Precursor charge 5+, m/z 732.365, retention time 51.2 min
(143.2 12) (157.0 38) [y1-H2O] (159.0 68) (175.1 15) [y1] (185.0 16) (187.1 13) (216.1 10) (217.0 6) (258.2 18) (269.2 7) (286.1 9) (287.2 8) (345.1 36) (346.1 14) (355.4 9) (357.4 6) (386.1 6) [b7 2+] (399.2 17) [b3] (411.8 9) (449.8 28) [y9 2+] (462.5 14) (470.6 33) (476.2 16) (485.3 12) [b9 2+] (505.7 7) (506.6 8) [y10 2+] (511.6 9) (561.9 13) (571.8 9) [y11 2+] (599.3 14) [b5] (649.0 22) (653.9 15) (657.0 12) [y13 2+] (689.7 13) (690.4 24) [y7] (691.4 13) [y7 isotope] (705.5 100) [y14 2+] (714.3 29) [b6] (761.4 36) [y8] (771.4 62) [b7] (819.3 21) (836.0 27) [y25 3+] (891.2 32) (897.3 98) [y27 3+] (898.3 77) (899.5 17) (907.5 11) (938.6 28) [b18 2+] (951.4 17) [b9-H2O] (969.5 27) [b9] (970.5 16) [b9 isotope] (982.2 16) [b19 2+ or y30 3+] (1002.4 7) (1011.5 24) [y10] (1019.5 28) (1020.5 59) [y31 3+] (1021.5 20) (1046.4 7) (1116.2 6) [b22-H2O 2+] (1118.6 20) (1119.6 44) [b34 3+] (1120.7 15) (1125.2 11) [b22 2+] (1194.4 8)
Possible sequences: {"RLEAEN(deam)GPTPSPGRSPLDSQASPGLMLHAGAATSQR": "98%"}
Modifications: deamidation on N6 | Formula: C152H249N49O54S | Theoretical neutral mass: 3656.7965 Da | Backbone bonds with an ion: 16 of 35 | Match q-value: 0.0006 | From protein: 3',5'-cyclic-AMP phosphodiesterase 4A (Pde4a, O89084) | Organism: Mus musculus | Measured neutral mass: 3656.789 Da

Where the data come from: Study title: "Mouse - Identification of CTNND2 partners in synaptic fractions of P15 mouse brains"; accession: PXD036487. Sample origin: Mus musculus. The study seeks binding partners of the synaptic protein CTNND2 (delta-catenin) in developing synapses. Synaptic membrane fractions from postnatal day 15 mouse brains were immunoprecipitated with an anti-CTNND2 antibody or control rabbit IgG, and the bound proteins were identified by LC-MS/MS. The sample: strain: Swiss; material: brain synaptic membrane fraction; time: postnatal day 15. Digestion protease: trypsin. The instrument in this experiment was Orbitrap Fusion; ions were fragmented by HCD. The fragment scans are low resolution (about ±0.5 m/z).